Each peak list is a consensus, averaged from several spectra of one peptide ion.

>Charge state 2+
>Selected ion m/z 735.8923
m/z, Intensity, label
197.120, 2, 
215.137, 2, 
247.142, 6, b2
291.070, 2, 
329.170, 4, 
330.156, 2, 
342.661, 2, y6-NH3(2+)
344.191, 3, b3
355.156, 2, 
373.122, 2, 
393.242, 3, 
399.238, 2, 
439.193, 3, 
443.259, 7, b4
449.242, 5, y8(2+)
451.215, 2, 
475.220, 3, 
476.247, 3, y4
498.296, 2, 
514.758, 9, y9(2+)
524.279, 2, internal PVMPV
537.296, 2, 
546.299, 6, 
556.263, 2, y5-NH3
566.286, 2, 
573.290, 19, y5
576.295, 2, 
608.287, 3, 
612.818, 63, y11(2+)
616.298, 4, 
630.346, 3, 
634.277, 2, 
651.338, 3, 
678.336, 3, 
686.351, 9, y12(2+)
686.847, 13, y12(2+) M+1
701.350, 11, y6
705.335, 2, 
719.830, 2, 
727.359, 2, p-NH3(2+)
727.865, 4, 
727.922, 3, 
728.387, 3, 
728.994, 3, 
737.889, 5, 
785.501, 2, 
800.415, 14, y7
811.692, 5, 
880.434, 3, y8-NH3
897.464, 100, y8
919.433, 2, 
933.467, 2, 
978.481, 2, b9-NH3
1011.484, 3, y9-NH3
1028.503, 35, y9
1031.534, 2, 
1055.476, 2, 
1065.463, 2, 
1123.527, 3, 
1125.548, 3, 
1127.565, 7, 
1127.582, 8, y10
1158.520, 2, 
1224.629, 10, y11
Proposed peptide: VFPVMPVQPATER
Reliability: 99%
Other candidates: -
Modifications: none; Stretches of unproven order: A10-R13

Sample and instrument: Biological source: Zea mays. Fragmentation mode: CID.